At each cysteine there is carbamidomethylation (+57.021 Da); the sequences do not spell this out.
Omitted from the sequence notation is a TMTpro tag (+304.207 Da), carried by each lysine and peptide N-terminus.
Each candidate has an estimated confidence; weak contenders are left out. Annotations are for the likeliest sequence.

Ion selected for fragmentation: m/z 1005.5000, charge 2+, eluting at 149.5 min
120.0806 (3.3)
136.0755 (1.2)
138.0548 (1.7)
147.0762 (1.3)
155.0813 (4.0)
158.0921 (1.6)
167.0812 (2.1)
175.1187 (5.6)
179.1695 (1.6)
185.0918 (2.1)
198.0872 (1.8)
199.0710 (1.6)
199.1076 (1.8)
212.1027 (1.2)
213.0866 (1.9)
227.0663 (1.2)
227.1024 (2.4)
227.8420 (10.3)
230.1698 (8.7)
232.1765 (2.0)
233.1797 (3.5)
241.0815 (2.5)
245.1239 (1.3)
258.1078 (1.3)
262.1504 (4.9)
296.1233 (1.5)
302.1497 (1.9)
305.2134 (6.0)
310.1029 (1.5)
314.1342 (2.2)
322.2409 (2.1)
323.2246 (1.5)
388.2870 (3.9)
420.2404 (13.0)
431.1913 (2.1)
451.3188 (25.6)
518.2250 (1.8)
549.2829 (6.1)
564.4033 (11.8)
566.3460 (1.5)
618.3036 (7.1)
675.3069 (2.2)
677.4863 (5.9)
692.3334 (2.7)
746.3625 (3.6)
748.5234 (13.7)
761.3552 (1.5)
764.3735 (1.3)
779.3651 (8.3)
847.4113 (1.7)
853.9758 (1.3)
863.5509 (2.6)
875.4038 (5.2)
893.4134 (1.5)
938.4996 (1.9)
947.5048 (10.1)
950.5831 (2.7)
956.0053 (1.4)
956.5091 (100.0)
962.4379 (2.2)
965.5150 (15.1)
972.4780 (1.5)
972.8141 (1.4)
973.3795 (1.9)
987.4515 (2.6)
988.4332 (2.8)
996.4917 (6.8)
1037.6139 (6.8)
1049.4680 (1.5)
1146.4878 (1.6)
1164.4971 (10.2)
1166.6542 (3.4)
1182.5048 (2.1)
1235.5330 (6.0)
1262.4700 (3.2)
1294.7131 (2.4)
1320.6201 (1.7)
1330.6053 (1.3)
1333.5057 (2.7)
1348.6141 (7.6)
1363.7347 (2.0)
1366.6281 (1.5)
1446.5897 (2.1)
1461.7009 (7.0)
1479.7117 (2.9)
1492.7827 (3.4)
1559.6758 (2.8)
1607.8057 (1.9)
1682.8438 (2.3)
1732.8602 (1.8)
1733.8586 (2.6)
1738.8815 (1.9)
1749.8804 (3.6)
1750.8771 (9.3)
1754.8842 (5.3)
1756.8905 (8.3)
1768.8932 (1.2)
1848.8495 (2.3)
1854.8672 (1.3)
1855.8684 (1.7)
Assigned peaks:
451.3188: y(1)
564.4033: y(2)
677.4863: y(3)
748.5234: y(4)
863.5509: y(5)
950.5831: y(6)
1037.6139: y(7)
1166.6542: y(8)
1294.7131: y(9)
1461.7009: y(10)
420.2404: b(1)
549.2829: b(2)
973.3795: b(5)
1262.4700: b(8)
1333.5057: b(9)
1446.5897: b(10)
1559.6758: b(11)
1363.7347: y(10)-H3PO4
1492.7827: y(11)-H3PO4
618.3036: b(3)-H3PO4
746.3625: b(4)-H3PO4
875.4038: b(5)-H3PO4
962.4379: b(6)-H3PO4
1049.4680: b(7)-H3PO4
1164.4971: b(8)-H3PO4
1235.5330: b(9)-H3PO4
1348.6141: b(10)-H3PO4
956.5091: precursor-H3PO4(2+)
996.4917: precursor-H2O(2+)
258.1078: int(QE)
305.2134: cleaved tag
Possible identities:
1) DES[Phospho]QESSDALLK - 99%
Theoretical neutral mass: 2008.9851 Da | Precursor mass error: +0.2 ppm | Matched intensity: 58% | Cleavages seen: 11 of 11 | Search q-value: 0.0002 | Precursor neutral mass: 2008.985 Da

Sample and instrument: The specimen is from Homo sapiens. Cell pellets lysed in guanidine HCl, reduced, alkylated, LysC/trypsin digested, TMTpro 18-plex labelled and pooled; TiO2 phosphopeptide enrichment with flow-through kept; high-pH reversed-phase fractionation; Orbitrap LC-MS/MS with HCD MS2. Experimental condition: method: TMTpro 18-plex, Orbitrap HCD MS2. Digestion protease: trypsin. Fragmented by HCD.